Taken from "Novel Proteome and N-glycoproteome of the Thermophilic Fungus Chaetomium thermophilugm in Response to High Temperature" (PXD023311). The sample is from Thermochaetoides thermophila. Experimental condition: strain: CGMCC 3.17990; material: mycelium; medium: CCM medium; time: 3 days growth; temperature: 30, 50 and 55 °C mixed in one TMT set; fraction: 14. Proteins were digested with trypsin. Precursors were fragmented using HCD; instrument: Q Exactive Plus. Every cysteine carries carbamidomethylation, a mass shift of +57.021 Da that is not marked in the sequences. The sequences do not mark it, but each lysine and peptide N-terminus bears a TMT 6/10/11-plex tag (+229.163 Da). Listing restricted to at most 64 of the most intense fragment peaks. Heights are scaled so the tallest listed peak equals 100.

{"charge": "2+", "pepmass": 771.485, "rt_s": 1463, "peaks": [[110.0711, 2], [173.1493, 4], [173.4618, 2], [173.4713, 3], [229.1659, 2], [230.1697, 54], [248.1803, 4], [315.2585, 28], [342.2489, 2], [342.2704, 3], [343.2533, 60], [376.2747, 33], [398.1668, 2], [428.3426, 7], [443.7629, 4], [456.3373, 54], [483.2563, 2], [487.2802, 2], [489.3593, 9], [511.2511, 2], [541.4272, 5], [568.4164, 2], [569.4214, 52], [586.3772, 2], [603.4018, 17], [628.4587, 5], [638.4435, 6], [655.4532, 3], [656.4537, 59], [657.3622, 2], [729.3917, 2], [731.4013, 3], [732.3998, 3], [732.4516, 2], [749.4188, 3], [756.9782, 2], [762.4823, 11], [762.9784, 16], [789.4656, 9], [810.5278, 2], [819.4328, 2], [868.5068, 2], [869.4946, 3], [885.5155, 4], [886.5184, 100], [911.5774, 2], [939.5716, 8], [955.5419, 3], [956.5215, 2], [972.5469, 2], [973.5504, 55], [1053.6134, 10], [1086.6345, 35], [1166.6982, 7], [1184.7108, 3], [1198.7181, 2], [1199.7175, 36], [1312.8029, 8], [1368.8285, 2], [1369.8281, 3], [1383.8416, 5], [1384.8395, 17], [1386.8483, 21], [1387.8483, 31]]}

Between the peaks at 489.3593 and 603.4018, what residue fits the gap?
A residue mass of 114.0429, that of asparagine (N), matches the observed gap of 114.0425.

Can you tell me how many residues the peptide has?
Peptide length = 10 residues.

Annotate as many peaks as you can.
| m/z | ion |
|---|---|
| 376.27 | y1 |
| 489.36 | y2 |
| 603.40 | y3 |
| 732.45 | y4 |
| 789.47 | y5 |
| 886.52 | y6 |
| 443.76 | y6(2+) |
| 973.55 | y7 |
| 487.28 | y7(2+) |
| 1086.63 | y8 |
| 1199.72 | y9 |
| 343.25 | b1 |
| 456.34 | b2 |
| 569.42 | b3 |
| 656.45 | b4 |
| 810.53 | b6 |
| 939.57 | b7 |
| 1053.61 | b8 |
| 1166.70 | b9 |
| 586.38 | y3-NH3 |
| 868.51 | y6-H2O |
| 869.49 | y6-NH3 |
| 955.54 | y7-H2O |
| 956.52 | y7-NH3 |
| 638.44 | b4-H2O |
| 315.26 | a1 |
| 428.34 | a2 |
| 541.43 | a3 |
| 628.46 | a4 |
| 911.58 | a7 |
| 762.48 | parent-H2O(2+) |
| 762.98 | parent-NH3(2+) |
| 398.17 | internal PGEN |
| 511.25 | internal PGENI |
| 230.17 | cleaved tag |

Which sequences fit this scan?
IILSPGENIK (firm, 99%)